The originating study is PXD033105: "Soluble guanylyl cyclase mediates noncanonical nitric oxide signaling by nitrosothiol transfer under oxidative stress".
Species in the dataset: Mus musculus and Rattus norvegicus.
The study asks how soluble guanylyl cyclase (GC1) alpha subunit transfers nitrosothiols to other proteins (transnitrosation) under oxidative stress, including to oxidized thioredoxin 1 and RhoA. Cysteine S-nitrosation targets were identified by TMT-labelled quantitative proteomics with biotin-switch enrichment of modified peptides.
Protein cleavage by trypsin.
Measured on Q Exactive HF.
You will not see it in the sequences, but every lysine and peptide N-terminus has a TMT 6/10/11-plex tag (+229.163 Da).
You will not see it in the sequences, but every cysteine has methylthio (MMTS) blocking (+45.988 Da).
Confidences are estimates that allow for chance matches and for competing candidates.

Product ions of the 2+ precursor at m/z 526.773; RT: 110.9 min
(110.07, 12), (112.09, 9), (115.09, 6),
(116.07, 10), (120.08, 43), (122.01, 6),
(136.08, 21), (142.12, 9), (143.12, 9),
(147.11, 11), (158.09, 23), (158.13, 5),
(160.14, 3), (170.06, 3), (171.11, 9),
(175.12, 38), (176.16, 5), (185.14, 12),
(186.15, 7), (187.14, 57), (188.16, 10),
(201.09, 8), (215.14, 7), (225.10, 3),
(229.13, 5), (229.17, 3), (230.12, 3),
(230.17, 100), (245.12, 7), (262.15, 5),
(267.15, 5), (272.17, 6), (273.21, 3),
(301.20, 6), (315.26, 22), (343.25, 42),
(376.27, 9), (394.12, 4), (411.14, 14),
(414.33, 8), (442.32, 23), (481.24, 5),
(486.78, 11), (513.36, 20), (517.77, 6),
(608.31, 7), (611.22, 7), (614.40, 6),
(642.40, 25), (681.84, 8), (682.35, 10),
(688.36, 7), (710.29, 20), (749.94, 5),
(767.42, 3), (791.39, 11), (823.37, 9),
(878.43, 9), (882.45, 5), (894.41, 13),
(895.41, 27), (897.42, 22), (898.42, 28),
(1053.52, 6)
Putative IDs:
* LVAECSR (99%)
Modifications: only the fixed ones
Cleavages seen: 6 of 6
Measured neutral mass: 1051.531 Da
Peak assignments:
intact tag	230.17
b1	343.25
y1	175.12
b4	642.40
b2	442.32
y1-NH3	158.09
a1	315.26
y6	710.29
b3	513.36
y3	411.14
b5	791.39
b6	878.43
R-NH3 immonium	112.09
a2	414.33
y5	611.22
y2-NH3	245.12
precursor-H2O^2+	517.77
a4	614.40
y2	262.15
y3-NH3	394.12